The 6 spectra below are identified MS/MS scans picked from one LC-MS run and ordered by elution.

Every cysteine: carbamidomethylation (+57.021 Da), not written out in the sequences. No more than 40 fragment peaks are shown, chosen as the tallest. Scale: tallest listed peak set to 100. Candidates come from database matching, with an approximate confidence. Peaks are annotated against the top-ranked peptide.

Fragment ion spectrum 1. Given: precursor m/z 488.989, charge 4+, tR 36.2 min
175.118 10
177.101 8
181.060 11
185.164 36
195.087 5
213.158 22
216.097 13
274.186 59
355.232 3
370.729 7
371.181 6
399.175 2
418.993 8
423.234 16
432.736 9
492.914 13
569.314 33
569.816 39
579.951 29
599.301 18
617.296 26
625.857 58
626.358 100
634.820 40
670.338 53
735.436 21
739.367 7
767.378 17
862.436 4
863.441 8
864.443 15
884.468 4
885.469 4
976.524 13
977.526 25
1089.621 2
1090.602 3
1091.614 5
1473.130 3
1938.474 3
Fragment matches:
- 175.118: y1
- 216.097: b2
- 399.175: int(GFGH)
- 423.234: y3
- 432.736: y7(2+)
- 492.914: y13(3+)
- 579.951: y16(3+)
- 599.301: y10(2+)
- 634.820: y11(2+)
- 670.338: y12(2+)
- 767.378: y14(2+)
Top hit: SQGFGHAAFADRLGDTFR
Probability: 99%
Other contenders: n/a
Formula: C86H125N27O26 | Bond coverage: 9 of 17 | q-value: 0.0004 | Measured neutral mass: 1951.927 Da

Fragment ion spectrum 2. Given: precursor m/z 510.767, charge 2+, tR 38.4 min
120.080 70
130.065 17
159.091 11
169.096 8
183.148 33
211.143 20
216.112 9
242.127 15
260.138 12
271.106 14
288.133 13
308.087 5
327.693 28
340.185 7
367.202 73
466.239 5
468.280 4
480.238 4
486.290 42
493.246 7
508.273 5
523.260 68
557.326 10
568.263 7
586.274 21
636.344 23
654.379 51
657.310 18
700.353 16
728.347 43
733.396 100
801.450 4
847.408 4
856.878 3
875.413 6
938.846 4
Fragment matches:
- 159.091: imm W
- 260.138: a2
- 288.133: b2
- 367.202: y7(2+)
- 466.239: y4
- 523.260: y5
- 636.344: y6
- 733.396: y7
Top hit: WTPLGAYGR
Probability: 99%
Other contenders: n/a
Formula: C48H69N13O12 | Bond coverage: 4 of 8 | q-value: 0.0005 | Measured neutral mass: 1019.519 Da

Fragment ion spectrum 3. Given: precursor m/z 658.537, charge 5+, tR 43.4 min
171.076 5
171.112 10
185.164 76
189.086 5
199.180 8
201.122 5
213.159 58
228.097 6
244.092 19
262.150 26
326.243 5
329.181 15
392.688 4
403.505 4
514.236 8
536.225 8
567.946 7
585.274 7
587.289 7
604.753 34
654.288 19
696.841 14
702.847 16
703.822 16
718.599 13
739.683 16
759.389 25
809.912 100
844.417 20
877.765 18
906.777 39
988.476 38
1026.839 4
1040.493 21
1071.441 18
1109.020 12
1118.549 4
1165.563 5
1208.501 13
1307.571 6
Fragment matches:
- 171.076: int(ST-H2O)
- 171.112: int(LG)
- 185.164: a2
- 189.086: int(ST)
- 201.122: int(SL)
- 213.159: b2
- 244.092: int(DQ)
- 262.150: y2
- 326.243: b3
- 392.688: y7(2+)
- 403.505: y11(3+)
- 514.236: y4
- 536.225: y10(2+)
- 567.946: y16(3+)
- 585.274: y5
- 604.753: y11(2+)
- 654.288: y12(2+)
- 703.822: y13(2+)
- 739.683: y21(3+)
- 877.765: y25(3+)
- 906.777: y26(3+)
- 988.476: y29(3+)
- 1040.493: y20(2+)
- 1071.441: y10
- 1109.020: y21(2+)
- 1165.563: y22(2+)
- 1208.501: y11
- 1307.571: y12
Top hit: VLLGSTSTSLLHYASGPVVVVHGDDQAAHDSR
Probability: 99%
Other contenders: n/a
Formula: C142H226N42O48 | Bond coverage: 16 of 31 | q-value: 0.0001 | Measured neutral mass: 3287.649 Da

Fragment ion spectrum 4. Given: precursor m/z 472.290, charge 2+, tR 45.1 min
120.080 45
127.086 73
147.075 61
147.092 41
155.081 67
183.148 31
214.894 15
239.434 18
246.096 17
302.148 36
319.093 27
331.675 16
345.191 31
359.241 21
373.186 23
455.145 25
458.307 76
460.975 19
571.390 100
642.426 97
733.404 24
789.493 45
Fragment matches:
- 120.080: imm F
- 127.086: a2
- 155.081: b2
- 302.148: b3
- 345.191: a4
- 359.241: y3
- 373.186: b4
- 458.307: y4
- 571.390: y5
- 642.426: y6
- 789.493: y7
Top hit: GPFAIVIAR
Probability: 99%
Other contenders: n/a
Formula: C45H74N12O10 | Bond coverage: 5 of 8 | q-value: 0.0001 | Measured neutral mass: 942.565 Da

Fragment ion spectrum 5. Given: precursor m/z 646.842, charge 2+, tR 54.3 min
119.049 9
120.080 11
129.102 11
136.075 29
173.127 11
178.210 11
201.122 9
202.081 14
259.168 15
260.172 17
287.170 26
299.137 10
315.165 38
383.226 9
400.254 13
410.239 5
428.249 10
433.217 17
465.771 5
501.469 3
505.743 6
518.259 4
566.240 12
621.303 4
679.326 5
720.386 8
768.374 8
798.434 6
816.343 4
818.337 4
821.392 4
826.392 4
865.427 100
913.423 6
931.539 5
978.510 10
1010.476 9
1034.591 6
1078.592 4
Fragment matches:
- 120.080: imm F
- 202.081: b3
- 287.170: a4
- 315.165: b4
- 400.254: a5
- 410.239: b5-H2O
- 428.249: b5
- 433.217: y7(2+)
- 621.303: y5
- 768.374: y6
- 865.427: y7
- 978.510: y8
Top hit: SGGLLPFANFNR
Probability: 90%
Other contenders: n/a
Formula: C59H89N17O16 | Bond coverage: 5 of 11 | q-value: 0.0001 | Measured neutral mass: 1291.669 Da

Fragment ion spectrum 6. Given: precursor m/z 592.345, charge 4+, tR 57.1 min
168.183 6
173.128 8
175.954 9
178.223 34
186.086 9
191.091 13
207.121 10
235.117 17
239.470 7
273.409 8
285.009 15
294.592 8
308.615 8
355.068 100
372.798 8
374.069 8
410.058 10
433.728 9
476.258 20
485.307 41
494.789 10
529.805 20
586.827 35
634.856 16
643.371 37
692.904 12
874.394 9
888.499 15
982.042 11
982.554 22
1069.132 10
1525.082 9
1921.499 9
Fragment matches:
- 476.258: y4
- 529.805: y10(2+)
- 586.827: y11(2+)
- 634.856: y12-NH3(2+)
- 643.371: y12(2+)
- 692.904: y13(2+)
- 888.499: y8
- 982.554: b10
Top hit: AKPLLTASAEVLNAVNAVKPFGR
Probability: 90%
Other contenders: n/a
Formula: C107H180N30O30 | Bond coverage: 6 of 22 | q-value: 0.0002 | Measured neutral mass: 2365.351 Da

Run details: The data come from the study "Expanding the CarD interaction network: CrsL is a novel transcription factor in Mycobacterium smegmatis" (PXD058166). Sample: Mycolicibacterium smegmatis. FLAG pull-downs were used to find interaction partners of the essential transcription factor CarD and of ApeB in Mycobacterium smegmatis. Eluates from CarD-FLAG, ApeB-FLAG and untagged wild-type strains were analysed at exponential and stationary growth phase, one run each. Conditions of this sample: material: cells; genotype: ApeB-FLAG; treatment: anhydrotetracycline induction; dose: 10 ng/mL anhydrotetracycline; time: stationary phase (24 h); medium: Middlebrook 7H9 with 0.2% glycerol and 0.05% Tween 80; extract: anti-FLAG immunoprecipitation eluate. The protein sample was treated with trypsin for digestion. Fragmentation was carried out by HCD, with Orbitrap Fusion Lumos as the instrument.